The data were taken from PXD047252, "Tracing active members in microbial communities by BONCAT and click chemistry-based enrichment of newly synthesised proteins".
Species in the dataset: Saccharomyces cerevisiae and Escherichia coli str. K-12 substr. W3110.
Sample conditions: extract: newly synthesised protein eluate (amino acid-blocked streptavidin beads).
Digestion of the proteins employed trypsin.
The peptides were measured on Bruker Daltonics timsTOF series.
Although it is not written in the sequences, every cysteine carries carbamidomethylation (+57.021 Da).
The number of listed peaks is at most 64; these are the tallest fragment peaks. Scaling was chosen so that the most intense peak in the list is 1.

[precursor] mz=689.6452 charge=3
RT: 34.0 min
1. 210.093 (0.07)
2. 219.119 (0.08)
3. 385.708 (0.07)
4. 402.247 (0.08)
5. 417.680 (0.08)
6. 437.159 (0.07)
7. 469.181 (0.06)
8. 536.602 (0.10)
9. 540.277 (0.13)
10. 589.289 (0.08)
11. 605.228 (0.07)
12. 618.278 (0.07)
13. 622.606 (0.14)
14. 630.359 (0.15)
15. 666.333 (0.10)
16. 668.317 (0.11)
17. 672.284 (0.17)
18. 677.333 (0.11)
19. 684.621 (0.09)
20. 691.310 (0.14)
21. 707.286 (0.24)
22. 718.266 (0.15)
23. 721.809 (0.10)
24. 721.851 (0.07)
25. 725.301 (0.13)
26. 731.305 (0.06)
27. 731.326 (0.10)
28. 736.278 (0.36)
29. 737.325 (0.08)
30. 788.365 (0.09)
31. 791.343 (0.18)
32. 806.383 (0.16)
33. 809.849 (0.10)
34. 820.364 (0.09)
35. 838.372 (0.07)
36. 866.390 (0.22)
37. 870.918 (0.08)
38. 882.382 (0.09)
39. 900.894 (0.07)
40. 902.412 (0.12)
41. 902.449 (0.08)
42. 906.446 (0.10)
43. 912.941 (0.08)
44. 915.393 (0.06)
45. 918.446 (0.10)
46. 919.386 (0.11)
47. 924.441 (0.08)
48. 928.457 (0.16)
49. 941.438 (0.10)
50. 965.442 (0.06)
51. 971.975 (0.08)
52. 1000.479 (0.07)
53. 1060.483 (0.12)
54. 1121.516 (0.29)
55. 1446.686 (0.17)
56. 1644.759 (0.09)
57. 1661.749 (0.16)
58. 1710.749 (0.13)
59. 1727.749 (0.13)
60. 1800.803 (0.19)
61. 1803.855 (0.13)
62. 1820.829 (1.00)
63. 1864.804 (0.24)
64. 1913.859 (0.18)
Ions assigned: 219.12 a2+, 540.28 y5+, 666.33 y12++, 668.32 p-CH4SO+++, 672.28 b7-CH4SO+, 677.33 y6+, 718.27 b7-H2O+, 736.28 b7+, 788.37 y7-H2O+, 806.38 y7+, 1121.52 y10+, 1446.69 y13+, 1644.76 y15-H2O+, 1800.80 b17-CH4SO+, 1820.83 y17+, 1864.80 b17+
Peptide candidates:
1. M[Oxidation]VGTTDDPIDSLEHHAEIA, probability 0.90
Modifications: oxidation on M1
Theoretical neutral mass: 2065.9262 Da
Precursor mass error: -6.0 ppm
Protein: Uronate isomerase (uxaC, Q8XAI7)
Organism: Escherichia coli
Observed mass: 2065.914 Da
Peptide ends: one end was not made by the enzyme